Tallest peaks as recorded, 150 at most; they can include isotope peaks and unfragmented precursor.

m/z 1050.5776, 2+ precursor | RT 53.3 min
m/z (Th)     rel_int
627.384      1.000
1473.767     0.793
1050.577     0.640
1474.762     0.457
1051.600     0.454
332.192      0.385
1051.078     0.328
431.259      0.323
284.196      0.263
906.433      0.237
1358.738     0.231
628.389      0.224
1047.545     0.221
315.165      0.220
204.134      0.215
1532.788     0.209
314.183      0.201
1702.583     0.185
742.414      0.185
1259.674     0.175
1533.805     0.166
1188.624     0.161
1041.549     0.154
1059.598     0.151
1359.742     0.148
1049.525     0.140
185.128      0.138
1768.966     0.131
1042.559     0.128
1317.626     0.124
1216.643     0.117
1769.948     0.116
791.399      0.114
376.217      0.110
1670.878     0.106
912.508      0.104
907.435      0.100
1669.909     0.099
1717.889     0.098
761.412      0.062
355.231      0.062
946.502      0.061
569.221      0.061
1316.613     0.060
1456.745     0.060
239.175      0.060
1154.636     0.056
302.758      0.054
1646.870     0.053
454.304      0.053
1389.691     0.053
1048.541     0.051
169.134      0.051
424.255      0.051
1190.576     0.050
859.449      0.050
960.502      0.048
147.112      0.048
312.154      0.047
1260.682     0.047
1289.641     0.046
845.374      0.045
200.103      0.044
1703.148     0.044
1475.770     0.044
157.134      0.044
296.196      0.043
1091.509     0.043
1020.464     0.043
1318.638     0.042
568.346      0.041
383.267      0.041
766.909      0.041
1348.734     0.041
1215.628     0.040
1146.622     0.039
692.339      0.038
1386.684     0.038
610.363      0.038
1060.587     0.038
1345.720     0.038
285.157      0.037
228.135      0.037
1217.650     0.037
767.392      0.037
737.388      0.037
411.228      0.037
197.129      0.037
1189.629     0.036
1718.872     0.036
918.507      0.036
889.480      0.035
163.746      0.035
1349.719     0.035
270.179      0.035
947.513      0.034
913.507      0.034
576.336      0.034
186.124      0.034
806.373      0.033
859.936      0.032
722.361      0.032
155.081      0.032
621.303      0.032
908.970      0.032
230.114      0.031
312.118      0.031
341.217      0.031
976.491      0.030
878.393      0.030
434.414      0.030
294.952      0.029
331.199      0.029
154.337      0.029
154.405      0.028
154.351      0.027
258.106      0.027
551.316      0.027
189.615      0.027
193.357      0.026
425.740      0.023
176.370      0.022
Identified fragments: y1 at 147.11 | a2 at 157.13 | PV-CO internal at 169.13 | b2 at 185.13 | y2-H2O at 186.12 | PV internal at 197.13 | y2 at 204.13 | VQ internal at 228.14 | AVV internal at 270.18 | b3 at 284.20 | VAN internal at 285.16 | PVV internal at 296.20 | VDP internal at 312.15 | y3-H2O at 314.18 | y3-NH3 at 315.17 | y3 at 332.19 | AVVA internal at 341.22 | b4 at 383.27 | PVVQ internal at 424.26 | y4 at 431.26 | b5 at 454.30 | b6-NH3 at 551.32 | b6 at 568.35 | y6-NH3 at 610.36 | PSH[+57.0215]LE internal at 621.30 | y6 at 627.38 | y6 iso1 at 628.39 | PSH[+57.0215]LEA internal at 692.34 | b14²⁺ at 737.39 | y7 at 742.41 | y14²⁺ at 766.91 | y16²⁺ at 859.45 | y17²⁺ at 908.97 | y9 at 912.51 | y9 iso1 at 913.51 | b9 at 946.50 | b9 iso1 at 947.51 | y10 at 1041.55 | y10 iso1 at 1042.56 | prec²⁺ at 1050.58 | prec²⁺ iso1 at 1051.08 | b10 at 1059.60 | y11 at 1154.64 | b11 at 1188.62 | b11 iso1 at 1189.63 | b12 at 1259.67 | b12 iso1 at 1260.68 | y12 at 1348.73 | b13 at 1358.74 | b13 iso1 at 1359.74 | b14-NH3 at 1456.75 | b14 at 1473.77 | b14 iso1 at 1474.76 | b14 iso2 at 1475.77 | y14 at 1532.79 | y15 at 1646.87 | b16 at 1669.91 | y16 at 1717.89 | b17 at 1768.97
Match: LAVVANPSH[+57.0215]LEAVDPVVQGK, probability 0.90
PTMs: carbamidomethylation on H9
Calculated mass: 2099.1375 Da
Error: +1.5 ppm
Bonds covered: 16 of 19
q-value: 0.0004
Protein: 2-oxoglutarate dehydrogenase, mitochondrial (Ogdh1, A8JNU6)
Position in protein: 362-381
Organism: Drosophila melanogaster
Measured neutral mass: 2099.141 Da

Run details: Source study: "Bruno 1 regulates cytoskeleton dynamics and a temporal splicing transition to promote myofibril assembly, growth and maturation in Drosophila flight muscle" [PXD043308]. Sample source (organism): Drosophila melanogaster. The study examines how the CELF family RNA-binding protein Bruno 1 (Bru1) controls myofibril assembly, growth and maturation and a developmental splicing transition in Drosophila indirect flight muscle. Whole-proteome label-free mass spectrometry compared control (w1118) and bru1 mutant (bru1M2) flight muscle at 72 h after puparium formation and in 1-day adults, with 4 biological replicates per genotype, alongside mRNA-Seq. The sample: material: flight muscle. Digestion of the proteins employed trypsin. The instrument was Q Exactive HF, and the fragmentation method was HCD.